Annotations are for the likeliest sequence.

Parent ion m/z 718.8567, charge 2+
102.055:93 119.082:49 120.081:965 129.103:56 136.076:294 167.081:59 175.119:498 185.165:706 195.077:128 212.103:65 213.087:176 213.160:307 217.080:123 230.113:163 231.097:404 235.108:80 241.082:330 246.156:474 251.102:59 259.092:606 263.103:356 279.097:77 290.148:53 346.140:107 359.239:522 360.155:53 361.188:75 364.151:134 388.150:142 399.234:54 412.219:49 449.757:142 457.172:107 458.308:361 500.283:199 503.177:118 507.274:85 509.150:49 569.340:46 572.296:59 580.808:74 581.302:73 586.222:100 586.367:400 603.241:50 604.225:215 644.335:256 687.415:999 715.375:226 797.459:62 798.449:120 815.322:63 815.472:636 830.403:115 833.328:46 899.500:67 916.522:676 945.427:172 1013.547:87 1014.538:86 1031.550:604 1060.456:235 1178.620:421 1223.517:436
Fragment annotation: 175.12 [y1], 246.16 [y2], 359.24 [y3], 458.31 [y4], 586.37 [y5], 687.42 [y6], 815.47 [y7], 916.52 [y8], 1031.55 [y9], 1178.62 [y10], 259.09 [b2], 569.34 [y5-NH3], 797.46 [y7-H2O], 798.45 [y7-NH3], 399.23 [y7-H2O++], 899.50 [y8-NH3], 449.76 [y8-H2O++], 507.27 [y9-H2O++], 580.81 [y10-H2O++], 581.30 [y10-NH3++], 241.08 [b2-H2O], 388.15 [b3-H2O], 503.18 [b4-H2O], 604.23 [b5-H2O], 833.33 [b7-H2O], 1060.46 [b9-H2O], 102.06 [a1], 231.10 [a2], 185.17 [internal-VL-CO], 212.10 [internal-TQ-H2O], 213.16 [internal-VL], 217.08 [internal-DT], 230.11 [internal-TQ], 235.11 [internal-FD-CO], 263.10 [internal-FD], 346.14 [internal-FDT-H2O], 364.15 [internal-FDT], 120.08 [imm(F)]
Potential peptides:
1. EEFDTQTQVLAR - 99%
PTMs: none | Calculated mass: 1435.6943 Da | Precursor mass error: +3.1 ppm | Bonds covered: 10 of 11 | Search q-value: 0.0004 | Species: Burkholderia thailandensis | Measured neutral mass: 1435.699 Da | Order taken from the database: none

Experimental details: Species in the dataset: Homo sapiens and Burkholderia thailandensis. Recorded for this sample: extract: total lysate (input); fraction: gel band 10. Protease used: trypsin. Acquisition instrument: Q Exactive.